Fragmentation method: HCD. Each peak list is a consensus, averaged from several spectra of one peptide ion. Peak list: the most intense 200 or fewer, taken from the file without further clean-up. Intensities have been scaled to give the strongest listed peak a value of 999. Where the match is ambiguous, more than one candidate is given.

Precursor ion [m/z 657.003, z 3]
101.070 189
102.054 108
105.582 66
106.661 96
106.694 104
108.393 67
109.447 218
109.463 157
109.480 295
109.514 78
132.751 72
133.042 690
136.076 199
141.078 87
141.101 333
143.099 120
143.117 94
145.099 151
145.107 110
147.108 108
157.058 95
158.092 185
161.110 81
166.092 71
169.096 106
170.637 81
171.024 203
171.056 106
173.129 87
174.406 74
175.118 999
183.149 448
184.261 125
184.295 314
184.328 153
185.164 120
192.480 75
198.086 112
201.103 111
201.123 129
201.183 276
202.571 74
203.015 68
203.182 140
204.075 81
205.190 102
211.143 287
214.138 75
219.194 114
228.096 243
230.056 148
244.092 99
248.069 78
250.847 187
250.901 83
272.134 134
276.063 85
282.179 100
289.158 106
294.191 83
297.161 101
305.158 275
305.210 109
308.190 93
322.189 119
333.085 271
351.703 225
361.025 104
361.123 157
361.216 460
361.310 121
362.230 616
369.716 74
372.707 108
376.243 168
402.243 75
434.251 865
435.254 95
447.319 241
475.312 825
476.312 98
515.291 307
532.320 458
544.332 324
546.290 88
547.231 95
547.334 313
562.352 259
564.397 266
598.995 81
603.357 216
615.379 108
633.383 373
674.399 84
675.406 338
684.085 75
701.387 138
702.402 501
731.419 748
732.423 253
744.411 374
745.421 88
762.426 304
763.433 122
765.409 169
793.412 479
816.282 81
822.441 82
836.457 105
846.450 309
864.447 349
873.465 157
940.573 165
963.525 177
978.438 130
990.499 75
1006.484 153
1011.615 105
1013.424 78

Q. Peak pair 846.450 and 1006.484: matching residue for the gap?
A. The distance between the peaks is 160.034, which fits the residue mass of cysteine (C) with carbamidomethylation, 160.031.

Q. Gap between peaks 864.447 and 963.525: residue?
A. Delta = 99.078; match: valine (V) (residue mass 99.068).

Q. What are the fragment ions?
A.
175.118	y1 +R
322.189	y2 +F
532.320	y4 +PI
603.357	y5 +A
674.399	y6 +A
731.419	y7 +G
846.450	y8 +D
1006.484	y9 +C[Carbamidomethyl]
362.230	b1 +[iTRAQ8plex]-G
475.312	b2 +I
562.352	b3 +S
633.383	b4 +A
793.412	b5 +C[Carbamidomethyl]
864.447	b6 +A
963.525	b7 +V
158.092	y1-NH3
305.158	y2-NH3
515.291	y4-NH3
544.332	b3-H2O
615.379	b4-H2O
447.319	a2
765.409	a5
836.457	a6
244.092	internal DGA
282.179	internal API
333.085	internal C[Carbamidomethyl]DG
133.042	immonium C(cam)
305.210	cleaved tag
476.312	b2 isotope
732.423	y7 isotope

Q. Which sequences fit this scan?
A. [iTRAQ8plex]-GISAC[Carbamidomethyl]AVC[Carbamidomethyl]DGAAPIFR, probability 99%

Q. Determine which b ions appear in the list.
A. b1, b2, b3, b4, b5, b6 and b7.

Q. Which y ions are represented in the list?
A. y1, y2, y4, y5, y6, y7, y8 and y9.

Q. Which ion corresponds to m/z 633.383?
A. m/z 633.383 is identified as b4, representing the first 4 residues (GISA), charge 1+.

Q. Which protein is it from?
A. Thioredoxin reductase 1, mitochondrial (NTR1, Q39243), residues 185 to 200; number of other genes with the same peptide: 1.